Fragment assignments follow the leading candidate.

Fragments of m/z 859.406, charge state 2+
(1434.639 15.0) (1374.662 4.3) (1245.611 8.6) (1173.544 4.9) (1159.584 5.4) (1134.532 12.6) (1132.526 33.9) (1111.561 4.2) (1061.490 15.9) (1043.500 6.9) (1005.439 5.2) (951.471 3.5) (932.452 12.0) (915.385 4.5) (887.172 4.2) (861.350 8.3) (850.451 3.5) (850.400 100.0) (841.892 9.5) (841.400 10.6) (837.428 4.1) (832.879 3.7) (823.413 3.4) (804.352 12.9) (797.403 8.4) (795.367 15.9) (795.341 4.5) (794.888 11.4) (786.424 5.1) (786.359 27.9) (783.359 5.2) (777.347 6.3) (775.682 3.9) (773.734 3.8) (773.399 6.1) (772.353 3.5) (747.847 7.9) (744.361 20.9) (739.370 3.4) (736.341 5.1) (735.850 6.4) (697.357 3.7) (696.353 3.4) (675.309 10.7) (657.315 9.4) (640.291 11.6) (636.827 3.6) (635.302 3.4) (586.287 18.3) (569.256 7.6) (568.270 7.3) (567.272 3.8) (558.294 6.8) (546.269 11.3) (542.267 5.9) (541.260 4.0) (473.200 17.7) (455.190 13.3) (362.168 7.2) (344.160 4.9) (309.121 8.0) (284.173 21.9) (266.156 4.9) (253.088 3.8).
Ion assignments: y(2) +HK 284.173, y(6) 804.352, y(7) +K 932.452, y(8) +E 1061.490, y(9) +A 1132.526, y(10) +L 1245.611, y(12)^2 +NQ 744.361, y(13)^2 +T 794.888, b(4) 473.200, b(5) +L 586.287, b(6) +A 657.315, b(7) +E 786.359, b(12) 1434.639, y(4)-18 542.267, y(12)-17^2 735.850, b(4)-18 455.190, b(5)-18 568.270, b(5)-17 569.256, b(6)-17 640.291, b(13)-18^2 777.347, precursor-18^2 850.400
Suggested sequence: ETNQLAEKDEFEHK
ID confidence: high
Modified residues: none
Molecular formula: C73H112N20O28
Intensity explained: 60%
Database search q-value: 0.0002
Observed mass: 1716.797 Da
Termini: one end was not made by the enzyme
Residues the ladder does not order: N3-Q4, D9-E12, H13-K14

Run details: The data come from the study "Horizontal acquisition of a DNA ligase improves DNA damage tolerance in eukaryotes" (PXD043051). The specimen is from Adineta vaga. Sample details: material: whole animal soluble protein extract. Protein cleavage by trypsin. Measurements were performed with timsTOF Pro as the instrument.